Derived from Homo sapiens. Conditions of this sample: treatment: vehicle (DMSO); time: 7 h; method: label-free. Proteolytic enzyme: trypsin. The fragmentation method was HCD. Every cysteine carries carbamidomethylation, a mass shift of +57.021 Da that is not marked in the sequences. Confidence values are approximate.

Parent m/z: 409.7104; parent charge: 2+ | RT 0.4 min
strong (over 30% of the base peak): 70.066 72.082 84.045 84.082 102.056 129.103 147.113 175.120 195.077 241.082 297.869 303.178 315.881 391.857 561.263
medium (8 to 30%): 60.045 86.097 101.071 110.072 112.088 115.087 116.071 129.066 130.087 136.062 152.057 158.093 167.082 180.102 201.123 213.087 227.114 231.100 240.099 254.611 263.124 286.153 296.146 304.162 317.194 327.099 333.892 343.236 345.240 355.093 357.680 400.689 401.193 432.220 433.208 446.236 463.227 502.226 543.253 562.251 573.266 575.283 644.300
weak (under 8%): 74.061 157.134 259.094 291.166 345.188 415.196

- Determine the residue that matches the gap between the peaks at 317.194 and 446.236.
  The residue mass of glutamate (E) is 129.043, which matches the gap of 129.042.

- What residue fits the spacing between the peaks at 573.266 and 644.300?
  The residue mass of alanine (A) is 71.037, which matches the gap of 71.034.

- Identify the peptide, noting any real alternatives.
  SREEAAR (99%)

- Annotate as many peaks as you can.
  84.05 Imm-E-H2O | 175.12 y(1) | 102.06 Imm-E | 112.09 Imm-R-NH3 | 158.09 y(1)-NH3 | 401.19 p-NH3++ | 575.28 y(5) | 227.11 b(2)-NH3 | 60.05 a(1) | 317.19 y(3) | 502.23 b(4) | 573.27 b(5) | 644.30 b(6) | 357.68 y(6)-NH3++ | 446.24 y(4) | 345.19 a(3)

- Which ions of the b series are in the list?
  b4, b5 and b6.

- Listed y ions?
  y1, y3, y4 and y5.

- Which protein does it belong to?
  Ubiquinol-cytochrome-c reductase complex assembly factor 3 (UQCC3, Q6UW78), residues 49 to 55.